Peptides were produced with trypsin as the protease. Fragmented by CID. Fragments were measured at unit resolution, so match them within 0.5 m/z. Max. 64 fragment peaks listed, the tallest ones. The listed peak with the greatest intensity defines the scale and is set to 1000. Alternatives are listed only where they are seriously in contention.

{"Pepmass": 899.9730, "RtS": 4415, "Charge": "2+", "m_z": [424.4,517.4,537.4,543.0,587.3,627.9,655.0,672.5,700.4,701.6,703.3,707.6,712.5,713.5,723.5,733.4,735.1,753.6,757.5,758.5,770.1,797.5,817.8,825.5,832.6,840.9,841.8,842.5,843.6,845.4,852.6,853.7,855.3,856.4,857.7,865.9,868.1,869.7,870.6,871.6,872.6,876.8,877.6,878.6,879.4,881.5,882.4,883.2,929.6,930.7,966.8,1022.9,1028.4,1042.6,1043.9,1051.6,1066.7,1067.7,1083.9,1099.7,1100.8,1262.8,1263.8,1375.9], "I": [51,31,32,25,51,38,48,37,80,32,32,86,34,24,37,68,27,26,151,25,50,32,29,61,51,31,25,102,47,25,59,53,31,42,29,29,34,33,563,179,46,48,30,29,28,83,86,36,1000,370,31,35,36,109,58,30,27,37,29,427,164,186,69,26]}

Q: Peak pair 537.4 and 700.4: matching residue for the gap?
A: Observed difference: 163.0. Matching residue: tyrosine (Y). Residue mass: 163.1.

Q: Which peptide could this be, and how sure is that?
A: FLYLYGLPVSENEVR
Confidence in the match: firm
Alternatives: none in contention

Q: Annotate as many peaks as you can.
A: b3 (424.4) | y4 (517.4) | b4 (537.4) | a5 (672.5) | b5 (700.4) | b5 isotope (701.6) | y6 (733.4) | b6 (757.5) | b6 isotope (758.5) | y13++ (770.1) | y7 (832.6) | a7 (842.5) | b7-H2O (852.6) | b7 (870.6) | b7 isotope (871.6) | y8 (929.6) | y8 isotope (930.7) | y9 (1042.6) | b9 (1066.7) | y10 (1099.7) | y10 isotope (1100.8) | y11 (1262.8) | y11 isotope (1263.8) | y12 (1375.9)

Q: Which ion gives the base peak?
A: That's y8 at m/z 929.6, in other words the last 8 residues (PVSENEVR), charge 1+.